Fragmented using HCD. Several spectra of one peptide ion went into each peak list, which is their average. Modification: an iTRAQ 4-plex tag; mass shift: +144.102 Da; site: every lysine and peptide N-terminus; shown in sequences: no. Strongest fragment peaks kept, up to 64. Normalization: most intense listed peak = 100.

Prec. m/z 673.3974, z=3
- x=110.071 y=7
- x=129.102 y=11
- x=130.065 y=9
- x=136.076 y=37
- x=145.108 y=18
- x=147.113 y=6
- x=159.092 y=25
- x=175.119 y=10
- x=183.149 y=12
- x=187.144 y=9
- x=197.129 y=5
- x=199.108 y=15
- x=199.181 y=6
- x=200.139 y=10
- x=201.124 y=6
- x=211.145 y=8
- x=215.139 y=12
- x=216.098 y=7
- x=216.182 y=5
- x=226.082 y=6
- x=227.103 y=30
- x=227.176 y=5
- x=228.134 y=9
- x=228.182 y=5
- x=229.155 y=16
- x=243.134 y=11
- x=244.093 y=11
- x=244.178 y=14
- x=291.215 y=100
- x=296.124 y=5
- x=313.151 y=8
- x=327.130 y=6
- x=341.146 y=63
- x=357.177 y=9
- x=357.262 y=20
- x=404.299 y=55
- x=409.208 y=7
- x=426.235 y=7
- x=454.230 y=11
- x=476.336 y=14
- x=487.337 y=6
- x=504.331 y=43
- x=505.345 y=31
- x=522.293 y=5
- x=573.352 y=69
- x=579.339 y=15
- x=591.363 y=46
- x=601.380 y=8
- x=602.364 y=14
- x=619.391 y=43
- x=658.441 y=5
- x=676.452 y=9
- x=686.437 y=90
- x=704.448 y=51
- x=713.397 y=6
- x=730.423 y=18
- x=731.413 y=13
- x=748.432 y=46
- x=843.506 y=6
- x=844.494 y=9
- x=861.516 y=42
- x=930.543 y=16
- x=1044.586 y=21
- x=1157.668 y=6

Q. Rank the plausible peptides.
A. VLFSLPENILENTLK (very high, 99%)

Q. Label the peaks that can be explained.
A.
* 291.215 = y1
* 404.299 = y2
* 505.345 = y3
* 619.391 = y4
* 748.432 = y5
* 861.516 = y6
* 244.178 = b1
* 357.262 = b2
* 504.331 = b3
* 591.363 = b4
* 704.448 = b5
* 930.543 = b7
* 1044.586 = b8
* 1157.668 = b9
* 487.337 = y3-H2O
* 601.380 = y4-H2O
* 602.364 = y4-NH3
* 730.423 = y5-H2O
* 731.413 = y5-NH3
* 843.506 = y6-H2O
* 844.494 = y6-NH3
* 573.352 = b4-H2O
* 686.437 = b5-H2O
* 216.182 = a1
* 476.336 = a3
* 676.452 = a5
* 183.149 = int LP-CO
* 187.144 = int TL-CO
* 197.129 = int TL-H2O
* 199.108 = int PE-CO
* 199.181 = int IL-CO
* 200.139 = int NI-CO
* 201.124 = int SL
* 211.145 = int LP
* 215.139 = int TL
* 216.098 = int NT
* 226.082 = int EN-H2O
* 227.103 = int PE
* 227.176 = int IL
* 228.134 = int NI
* 243.134 = int LE
* 244.093 = int EN
* 341.146 = int PEN
* 357.177 = int ENI
* 454.230 = int LPEN
* 145.108 = whole tag

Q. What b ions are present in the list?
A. b1, b2, b3, b4, b5, b7, b8 and b9.

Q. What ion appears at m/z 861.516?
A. At m/z 861.516 the ion is y6, which denotes the last 6 residues (LENTLK), charge 1+.